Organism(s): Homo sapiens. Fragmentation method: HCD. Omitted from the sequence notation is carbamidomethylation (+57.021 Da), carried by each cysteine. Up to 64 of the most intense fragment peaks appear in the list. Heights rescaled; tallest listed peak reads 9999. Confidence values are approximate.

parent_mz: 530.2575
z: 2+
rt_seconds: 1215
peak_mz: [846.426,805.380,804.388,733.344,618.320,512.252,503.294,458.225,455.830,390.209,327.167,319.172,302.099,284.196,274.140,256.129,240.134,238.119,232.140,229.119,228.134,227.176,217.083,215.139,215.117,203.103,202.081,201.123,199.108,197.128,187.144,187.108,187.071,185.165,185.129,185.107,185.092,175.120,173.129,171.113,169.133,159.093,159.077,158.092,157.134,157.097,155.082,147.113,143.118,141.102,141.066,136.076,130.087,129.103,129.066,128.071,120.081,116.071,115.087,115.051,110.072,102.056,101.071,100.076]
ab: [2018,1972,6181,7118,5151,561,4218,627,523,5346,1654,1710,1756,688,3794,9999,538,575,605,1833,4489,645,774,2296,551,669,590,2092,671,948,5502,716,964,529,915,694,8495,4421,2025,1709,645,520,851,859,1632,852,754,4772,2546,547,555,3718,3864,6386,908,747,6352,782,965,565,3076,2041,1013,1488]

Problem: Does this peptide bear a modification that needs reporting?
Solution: Yes, the peptide carries acetylation on the N-terminus.

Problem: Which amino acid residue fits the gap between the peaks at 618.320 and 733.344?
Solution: A gap of 115.024 fits aspartate (D), residue mass 115.027.

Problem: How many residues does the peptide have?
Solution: Peptide length = 10 residues.

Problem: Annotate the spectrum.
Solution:
175.120	y1
232.140	y2
319.172	y3
390.209	y4
503.294	y5
618.320	y6
733.344	y7
804.388	y8
256.129	b2
327.167	b3
158.092	y1-NH3
215.117	y2-NH3
238.119	b2-H2O
129.066	a1
228.134	a2
302.099	int ADD

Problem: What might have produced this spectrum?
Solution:
#1 [Acetyl]-NVADDLASGR (almost certain, 99%)